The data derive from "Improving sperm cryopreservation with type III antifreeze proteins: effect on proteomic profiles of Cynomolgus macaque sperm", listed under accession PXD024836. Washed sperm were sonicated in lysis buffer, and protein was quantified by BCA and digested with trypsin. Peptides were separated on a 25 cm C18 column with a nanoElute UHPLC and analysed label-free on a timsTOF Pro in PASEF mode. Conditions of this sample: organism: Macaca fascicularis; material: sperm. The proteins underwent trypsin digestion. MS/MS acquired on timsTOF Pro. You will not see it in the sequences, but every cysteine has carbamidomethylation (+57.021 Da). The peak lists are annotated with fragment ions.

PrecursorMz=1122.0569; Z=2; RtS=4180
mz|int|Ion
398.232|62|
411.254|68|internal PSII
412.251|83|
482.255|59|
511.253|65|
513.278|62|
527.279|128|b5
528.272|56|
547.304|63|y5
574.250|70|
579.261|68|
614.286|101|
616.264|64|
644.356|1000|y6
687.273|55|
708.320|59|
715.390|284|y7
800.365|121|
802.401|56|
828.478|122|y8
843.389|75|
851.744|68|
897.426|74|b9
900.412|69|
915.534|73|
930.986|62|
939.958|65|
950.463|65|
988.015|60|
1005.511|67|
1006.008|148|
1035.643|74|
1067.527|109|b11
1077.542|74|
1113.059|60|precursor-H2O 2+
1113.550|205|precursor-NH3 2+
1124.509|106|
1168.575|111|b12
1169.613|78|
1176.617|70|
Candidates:
- ALNVEPDGTGLTCSLAPSIISQ, 0.90
Mods: only the fixed ones | Matched intensity: 51% | Bonds covered: 8 of 21 | Peptide ends: one end was not made by the enzyme | Order not shown by the fragments: A1-E5, P6-T9, G10-L11, C13-S14, S18-Q22